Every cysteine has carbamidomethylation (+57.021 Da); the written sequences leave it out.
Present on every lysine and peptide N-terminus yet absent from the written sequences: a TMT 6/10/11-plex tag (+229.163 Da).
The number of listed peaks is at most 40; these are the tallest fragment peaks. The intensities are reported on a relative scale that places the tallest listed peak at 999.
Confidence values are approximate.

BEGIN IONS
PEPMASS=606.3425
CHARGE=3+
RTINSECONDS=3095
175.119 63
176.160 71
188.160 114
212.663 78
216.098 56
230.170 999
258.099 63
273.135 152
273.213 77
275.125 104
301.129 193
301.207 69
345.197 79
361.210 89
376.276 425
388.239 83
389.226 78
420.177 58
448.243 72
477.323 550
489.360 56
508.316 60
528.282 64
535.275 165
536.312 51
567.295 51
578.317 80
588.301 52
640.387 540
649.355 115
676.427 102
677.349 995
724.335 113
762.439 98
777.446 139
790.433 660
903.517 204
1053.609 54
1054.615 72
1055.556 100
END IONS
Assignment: MSSAALIHHYTK [almost certain, 99%]
Calculated monoisotopic mass: 1816.0071 Da
Intensity explained: 78%
Bond coverage: 10 of 11
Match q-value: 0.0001
From protein: 4-hydroxy-2-oxoglutarate aldolase, mitochondrial (Hoga1, Q9DCU9)
Protein positions: 139-150
Neutral mass: 1816.006 Da
Residues the ladder does not order: none
Assigned peaks: cleaved tag = 230.170, b5 = 677.349, b6 = 790.433, y2 = 477.323, y3 = 640.387, y1 = 376.276, b7 = 903.517, int HY = 301.129, b3 = 535.275, int HY-CO = 273.135, y4 = 777.446, a5 = 649.355, int HH = 275.125, a6 = 762.439, b1 = 361.210, y4^2+ = 389.226, b2 = 448.243, b4-H2O = 588.301

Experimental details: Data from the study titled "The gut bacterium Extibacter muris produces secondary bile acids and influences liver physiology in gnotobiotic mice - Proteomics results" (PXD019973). The origin of the sample is Mus musculus. Recorded for this sample: material: liver. Digestion of the proteins employed trypsin. What were the spectra measured on? Q Exactive HF.